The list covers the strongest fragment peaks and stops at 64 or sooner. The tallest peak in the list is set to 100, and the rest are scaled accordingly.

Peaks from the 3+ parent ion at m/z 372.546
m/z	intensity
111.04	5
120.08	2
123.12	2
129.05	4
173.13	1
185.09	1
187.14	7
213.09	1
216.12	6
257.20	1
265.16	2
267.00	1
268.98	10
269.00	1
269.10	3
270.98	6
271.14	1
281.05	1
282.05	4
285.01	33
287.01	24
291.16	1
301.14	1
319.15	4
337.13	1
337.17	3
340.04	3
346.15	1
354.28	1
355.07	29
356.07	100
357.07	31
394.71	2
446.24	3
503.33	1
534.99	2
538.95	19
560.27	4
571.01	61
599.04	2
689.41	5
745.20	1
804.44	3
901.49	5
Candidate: TLPDWKRSL [90%]
PTMs: none
Monoisotopic mass: 1114.6135 Da
Bond coverage: 4 of 8
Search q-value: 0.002
Protein match: Structural maintenance of chromosomes flexible hinge domain-containing protein 1 (SMCHD1, A6NHR9)
Residues: 1783-1791
Protein's organism: Homo sapiens
Neutral mass: 1114.616 Da
Residues whose order the peaks leave open: T1-L2, K6-L9
Explained peaks: a2 = 187.14; y4 = 503.33; y5 = 689.41; y6 = 804.44; y7 = 901.49

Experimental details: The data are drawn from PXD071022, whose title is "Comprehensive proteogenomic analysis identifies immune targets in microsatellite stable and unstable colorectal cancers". Source organism: Homo sapiens. Experimental condition: material: primary tumor tissue (colon); clinical group: colorectal adenocarcinoma; extract: HLA class I peptides (W6/32 immunoprecipitation). These peptides were analyzed without prior protease digestion. Spectrometer: Orbitrap Ascend.